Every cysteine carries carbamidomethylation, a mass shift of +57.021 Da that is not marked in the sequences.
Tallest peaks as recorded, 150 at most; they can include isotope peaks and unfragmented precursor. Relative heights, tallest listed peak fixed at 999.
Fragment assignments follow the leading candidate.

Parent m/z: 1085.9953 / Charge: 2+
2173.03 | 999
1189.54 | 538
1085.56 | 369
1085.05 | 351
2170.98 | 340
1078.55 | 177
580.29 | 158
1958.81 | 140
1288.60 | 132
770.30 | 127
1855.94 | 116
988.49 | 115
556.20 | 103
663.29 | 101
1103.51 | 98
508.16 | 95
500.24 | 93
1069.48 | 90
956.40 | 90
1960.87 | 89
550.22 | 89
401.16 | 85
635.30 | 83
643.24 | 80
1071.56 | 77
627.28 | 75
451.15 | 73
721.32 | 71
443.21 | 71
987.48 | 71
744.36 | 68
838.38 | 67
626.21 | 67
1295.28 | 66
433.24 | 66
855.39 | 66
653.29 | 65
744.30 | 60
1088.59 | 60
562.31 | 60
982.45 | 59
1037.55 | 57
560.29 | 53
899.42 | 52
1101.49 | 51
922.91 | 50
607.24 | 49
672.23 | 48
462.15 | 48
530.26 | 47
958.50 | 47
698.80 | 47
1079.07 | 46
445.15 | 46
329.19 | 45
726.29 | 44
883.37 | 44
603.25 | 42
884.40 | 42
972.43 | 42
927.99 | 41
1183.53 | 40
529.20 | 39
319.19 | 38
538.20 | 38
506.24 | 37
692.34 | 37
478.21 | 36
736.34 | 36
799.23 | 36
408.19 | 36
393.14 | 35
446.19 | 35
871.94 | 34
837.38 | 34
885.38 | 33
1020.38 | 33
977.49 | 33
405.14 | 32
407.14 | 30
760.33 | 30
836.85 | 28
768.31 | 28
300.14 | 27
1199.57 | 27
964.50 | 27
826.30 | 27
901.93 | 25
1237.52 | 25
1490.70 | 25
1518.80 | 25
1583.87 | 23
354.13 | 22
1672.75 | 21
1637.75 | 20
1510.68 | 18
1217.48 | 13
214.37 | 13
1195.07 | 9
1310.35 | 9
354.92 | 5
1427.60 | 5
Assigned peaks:
y3 +TAK 319.19
y6 +YFD 744.36
y9 +GSV 987.48
y11 +SN[Deamidated] 1189.54
y12 +V 1288.60
y18 1958.81
b4 443.21
b5 +G 500.24
b6 +Y 663.29
b8 +GY 883.37
b9 +V 982.45
b10 +S 1069.48
b14 1427.60
y14-H2O 1490.70
a8 855.39
p 2170.98
N[Deamidated]GYG internal 393.14
DN[Deamidated]GY internal 451.15
Hits:
#1 IVDN[Deamidated]GYGYVSN[Deamidated]GSVYFDTAK 98%
Molecular formula: C98H139N21O35; Calculated mass: 2169.9742 Da; Mass error: +0.8 ppm; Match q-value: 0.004; Species: Homo sapiens; Neutral mass: 2169.976 Da; Residues the ladder does not order: I1-V2, D3-N4, G7-Y8, G12-V14, Y15-D17, T18-K20

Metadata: Taxonomy: Homo sapiens. The protein sample was treated with trypsin for digestion. Mass spectrometer used: timsTOF Pro. Peaks come from MaxQuant's processed lists, in which most multiply charged fragments are given as 1+.